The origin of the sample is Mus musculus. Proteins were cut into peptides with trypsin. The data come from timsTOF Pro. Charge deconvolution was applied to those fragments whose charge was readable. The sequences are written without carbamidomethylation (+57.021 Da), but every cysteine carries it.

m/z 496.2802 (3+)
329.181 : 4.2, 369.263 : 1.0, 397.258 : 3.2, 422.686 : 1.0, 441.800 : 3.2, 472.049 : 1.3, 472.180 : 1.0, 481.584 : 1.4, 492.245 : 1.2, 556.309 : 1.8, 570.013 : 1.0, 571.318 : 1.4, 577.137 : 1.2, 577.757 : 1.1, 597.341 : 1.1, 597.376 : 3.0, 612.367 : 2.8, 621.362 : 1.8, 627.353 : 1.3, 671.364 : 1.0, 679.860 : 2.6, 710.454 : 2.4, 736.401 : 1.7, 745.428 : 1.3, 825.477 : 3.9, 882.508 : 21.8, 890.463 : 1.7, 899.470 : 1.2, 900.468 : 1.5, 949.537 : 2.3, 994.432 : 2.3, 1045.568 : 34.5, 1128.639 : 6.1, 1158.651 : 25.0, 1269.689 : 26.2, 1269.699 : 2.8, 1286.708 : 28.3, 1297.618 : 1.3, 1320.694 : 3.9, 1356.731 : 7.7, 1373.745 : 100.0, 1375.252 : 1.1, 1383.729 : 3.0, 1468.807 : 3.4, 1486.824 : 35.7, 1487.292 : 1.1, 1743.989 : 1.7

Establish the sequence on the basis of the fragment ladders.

The neutral mass is 1485.819 Da for the 3+ precursor at m/z 496.2802.

The y series goes from the C-terminus, and its starting value is water plus a proton (19.018):
y 397.258: +378.240 = a gap that this step does not resolve
y 597.376: +200.118 = a mass that would fit L/I + S, or T + V
y 710.454: +113.078 = L/I
y 825.477: +115.023 = D
y 882.508: +57.031 = G
y 1045.568: +163.060 = Y
y 1158.651: +113.083 = L/I
y 1286.708: +128.057 = Q
y 1373.745: +87.037 = S
Whole peptide (MH+) minus the last y ion: 113.08 = L/I

The b ions, taken from the N-terminus, build up from a proton (1.007):
b 329.181: +328.174 = a gap that this step does not resolve
b 890.463: +561.282 = a gap that this step does not resolve

The steps fix LSQLYGDL[200.118 Da][378.240 Da], where a mass stands for residues that they leave open. Mass does not tell L from I, so L stands for either.

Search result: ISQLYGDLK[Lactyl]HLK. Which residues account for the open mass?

200.118: K[Lactyl], 200.116 by calculation
378.240: HLK, 378.238 by calculation
Total: 1485.819 Da calculated, 1485.819 Da from the precursor.

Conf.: probable
Marked peaks: y3 +HLK (397.26); y4 +K[Lactyl] (597.38); y5 +L (710.45); y6 +D (825.48); y7 +G (882.51); y8 +Y (1045.57); y9 +L (1158.65); y10 +Q (1286.71); y11 +S (1373.75); b3 +ISQ (329.18); b8 (890.46); y9-NH3++ (571.32); y10-NH3 (1269.69); y11-NH3 (1356.73); p (1486.82); internal-SQLY (492.25)